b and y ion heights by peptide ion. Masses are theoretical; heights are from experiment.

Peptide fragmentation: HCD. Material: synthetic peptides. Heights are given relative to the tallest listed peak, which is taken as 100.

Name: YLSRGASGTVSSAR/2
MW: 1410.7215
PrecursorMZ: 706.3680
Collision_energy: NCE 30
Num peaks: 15
175.119 88 y1
246.156 10 y2
277.155 41 b2
333.188 10 y3
420.220 12 y4
447.227 13 b9²⁺
520.288 36 b4
677.358 14 y7
764.390 36 y8
835.427 14 y9
892.448 100 y10
893.448 50 b9
992.516 29 b10
1166.580 12 b12
1237.617 47 b13

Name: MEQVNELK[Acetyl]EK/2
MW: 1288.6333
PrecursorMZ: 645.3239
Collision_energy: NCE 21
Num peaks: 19
147.113 9 y1
261.090 54 b2
276.155 20 y2
389.149 60 b3
446.261 28 y3
488.217 29 b4
515.282 55 y8²⁺
559.345 27 y4
579.804 12 y9²⁺
602.260 4 b5
688.388 19 y5
731.303 4 b6
802.430 100 y6
844.387 9 b7
901.499 63 y7
1014.492 10 b8
1029.557 64 y8
1143.535 7 b9
1158.600 12 y9

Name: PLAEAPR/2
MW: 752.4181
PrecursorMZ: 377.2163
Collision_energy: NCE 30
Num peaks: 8
175.119 5 y1
211.144 17 b2
272.172 5 y2
282.181 3 b3
343.209 23 y3
472.251 14 y4
543.289 100 y5
656.373 58 y6

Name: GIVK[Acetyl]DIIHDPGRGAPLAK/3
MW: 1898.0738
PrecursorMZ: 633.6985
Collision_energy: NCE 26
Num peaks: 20
147.113 7 y1
171.113 9 b2
218.150 2 y2
270.181 6 b3
433.764 100 y9²⁺
440.287 2 b4
491.277 6 y10²⁺
555.314 2 b5
559.807 11 y11²⁺
616.349 11 y12²⁺
668.398 4 b6
672.891 9 y13²⁺
730.404 35 y14²⁺
736.404 6 b14²⁺
815.457 42 y15²⁺
841.473 12 b16²⁺
864.991 31 y16²⁺
866.521 10 y9
876.991 18 b17²⁺
1033.568 32 b9

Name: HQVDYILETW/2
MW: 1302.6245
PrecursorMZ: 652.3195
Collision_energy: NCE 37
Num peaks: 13
205.097 95 y1
266.125 64 b2
306.145 75 y2
365.193 23 b3
378.687 1 b6²⁺
480.220 46 b4
548.271 3 y4
643.283 91 b5
756.367 100 b6
824.419 2 y6
869.452 28 b7
998.494 12 b8
1099.542 2 b9

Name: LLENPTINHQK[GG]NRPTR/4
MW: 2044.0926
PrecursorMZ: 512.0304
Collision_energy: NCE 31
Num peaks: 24
175.119 6 y1
227.175 20 b2
356.218 2 b3
373.219 5 y3
422.225 3 y9³⁺
443.254 3 y6²⁺
459.920 5 y10³⁺
470.261 1 b4
493.603 7 y11³⁺
506.267 1 b12³⁺
507.284 9 y7²⁺
525.954 66 y12³⁺
558.301 13 b13³⁺
563.968 7 y13³⁺
567.314 4 b5
575.813 19 y8²⁺
606.982 2 y14³⁺
632.835 52 y9²⁺
689.377 38 y10²⁺
739.900 35 y11²⁺
788.427 100 y12²⁺
836.948 5 b13²⁺
845.448 21 y13²⁺
909.970 5 y14²⁺

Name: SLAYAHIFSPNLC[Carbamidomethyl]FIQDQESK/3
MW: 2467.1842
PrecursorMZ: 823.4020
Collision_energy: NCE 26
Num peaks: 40
147.113 5 y1
201.123 19 b2
234.145 19 y2
272.160 10 b3
363.187 11 y3
367.669 2 y6²⁺
424.211 10 y7²⁺
491.246 15 y4
497.746 8 y8²⁺
506.261 1 b5
544.282 5 b10²⁺
577.761 18 y9²⁺
601.304 31 b11²⁺
606.273 43 y5
634.303 11 y10²⁺
643.320 9 b6
657.846 37 b12²⁺
734.332 87 y6
737.861 22 b13²⁺
739.851 29 y12²⁺
756.404 16 b7
783.367 8 y13²⁺
811.395 13 b14²⁺
847.416 82 y7
867.937 6 b15²⁺
903.472 32 b8
989.480 2 b17²⁺
990.504 57 b9
994.484 100 y8
1017.491 1 y17²⁺
1099.023 5 y18²⁺
1118.031 2 b19²⁺
1134.541 16 y19²⁺
1154.515 61 y9
1201.600 43 b11
1267.599 10 y10
1314.684 26 b12
1381.642 1 y11
1474.715 6 b13
1621.783 3 b14

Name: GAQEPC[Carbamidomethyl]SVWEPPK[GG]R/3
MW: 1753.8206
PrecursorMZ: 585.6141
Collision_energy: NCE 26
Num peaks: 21
129.066 7 b2
175.119 2 y1
257.124 13 b3
306.185 47 y4²⁺
386.167 13 b4
463.746 4 y6²⁺
514.310 11 y3
611.362 100 y4
636.811 1 y9²⁺
643.250 2 b6
685.338 54 y10²⁺
730.282 4 b7
740.405 23 y5
749.859 7 y11²⁺
813.888 2 y12²⁺
829.351 10 b8
926.484 28 y6
1015.430 6 b9
1025.553 2 y7
1112.585 5 y8
1144.473 3 b10

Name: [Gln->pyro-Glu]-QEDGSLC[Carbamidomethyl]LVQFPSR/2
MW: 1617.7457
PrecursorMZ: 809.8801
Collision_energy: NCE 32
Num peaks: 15
175.119 22 y1
241.082 18 b2
262.151 6 y2
356.109 17 b3
359.204 100 y3
413.130 24 b4
500.162 54 b5
506.272 75 y4
613.246 16 b6
634.331 83 y5
733.399 64 y6
773.277 9 b7
846.483 43 y7
1006.514 78 y8
1119.598 18 y9

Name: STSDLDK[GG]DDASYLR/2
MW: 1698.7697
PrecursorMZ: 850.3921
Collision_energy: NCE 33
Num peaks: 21
175.119 24 y1
189.087 33 b2
288.203 12 y2
391.146 31 b4
451.266 17 y3
538.298 20 y4
541.267 11 y8²⁺
598.781 9 y9²⁺
609.336 50 y5
619.257 5 b6
655.323 10 y10²⁺
712.836 5 y11²⁺
724.362 43 y6
756.352 10 y12²⁺
839.389 100 y7
1081.527 56 y8
1091.449 4 b9
1196.554 85 y9
1309.638 28 y10
1424.665 12 y11
1511.697 15 y12

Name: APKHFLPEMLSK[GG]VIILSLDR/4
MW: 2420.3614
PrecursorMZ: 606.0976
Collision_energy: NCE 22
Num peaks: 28
302.177 12 y5²⁺
347.705 47 b6²⁺
358.719 10 y6²⁺
403.230 18 y3
415.261 12 y7²⁺
460.753 9 b8²⁺
490.262 77 y4
526.273 13 b9²⁺
531.625 34 b13³⁺
569.320 76 b14³⁺
576.662 66 y14³⁺
582.815 24 b10²⁺
603.346 100 y5
607.015 79 b15³⁺
626.331 5 b11²⁺
629.380 12 y10²⁺
644.709 42 b16³⁺
673.720 9 b17³⁺
685.922 14 y11²⁺
694.404 56 b6
716.430 74 y6
747.400 9 b12²⁺
751.442 6 y12²⁺
796.935 35 b13²⁺
829.514 31 y7
853.477 33 b14²⁺
864.490 54 y14²⁺
910.019 25 b15²⁺